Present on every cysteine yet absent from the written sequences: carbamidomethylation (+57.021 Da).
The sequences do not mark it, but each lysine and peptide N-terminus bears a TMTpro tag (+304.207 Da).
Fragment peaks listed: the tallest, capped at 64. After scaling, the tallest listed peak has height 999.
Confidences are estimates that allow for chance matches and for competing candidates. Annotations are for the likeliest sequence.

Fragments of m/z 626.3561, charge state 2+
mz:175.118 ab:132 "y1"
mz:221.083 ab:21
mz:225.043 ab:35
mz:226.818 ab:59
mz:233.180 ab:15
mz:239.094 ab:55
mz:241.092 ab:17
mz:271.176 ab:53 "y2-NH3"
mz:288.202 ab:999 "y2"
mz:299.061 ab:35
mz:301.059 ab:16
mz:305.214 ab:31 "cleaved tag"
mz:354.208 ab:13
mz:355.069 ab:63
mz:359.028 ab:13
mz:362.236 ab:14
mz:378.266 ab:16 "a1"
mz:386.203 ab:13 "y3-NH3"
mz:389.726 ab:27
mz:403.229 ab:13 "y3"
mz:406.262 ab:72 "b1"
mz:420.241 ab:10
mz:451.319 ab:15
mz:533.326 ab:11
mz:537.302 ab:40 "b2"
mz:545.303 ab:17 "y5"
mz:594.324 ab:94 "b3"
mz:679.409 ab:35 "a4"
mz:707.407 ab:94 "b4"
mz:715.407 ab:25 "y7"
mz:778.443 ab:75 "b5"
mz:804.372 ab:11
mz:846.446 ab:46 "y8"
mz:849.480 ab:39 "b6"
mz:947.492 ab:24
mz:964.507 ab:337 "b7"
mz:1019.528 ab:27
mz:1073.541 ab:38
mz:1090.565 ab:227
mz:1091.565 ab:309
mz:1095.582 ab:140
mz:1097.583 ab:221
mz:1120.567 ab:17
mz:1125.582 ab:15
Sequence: TMGIAADIR (0.99)
Modified residues: only the fixed ones; Theoretical neutral mass: 1250.6977 Da; Share of listed intensity explained: 59%; Protein's organism: Bdellovibrio bacteriovorus; Order not fixed by the main ion series: none

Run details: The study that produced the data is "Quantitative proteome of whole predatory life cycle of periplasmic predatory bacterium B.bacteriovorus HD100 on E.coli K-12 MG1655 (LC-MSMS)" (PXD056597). Species of origin: Bdellovibrio bacteriovorus HD100. Sample conditions: strain: HD100 and K-12 MG1655; material: cell pellet; genotype: wild type; medium: Ca/HEPES buffer. Protein digestion was performed with trypsin. Acquisition was done on Orbitrap Fusion Lumos.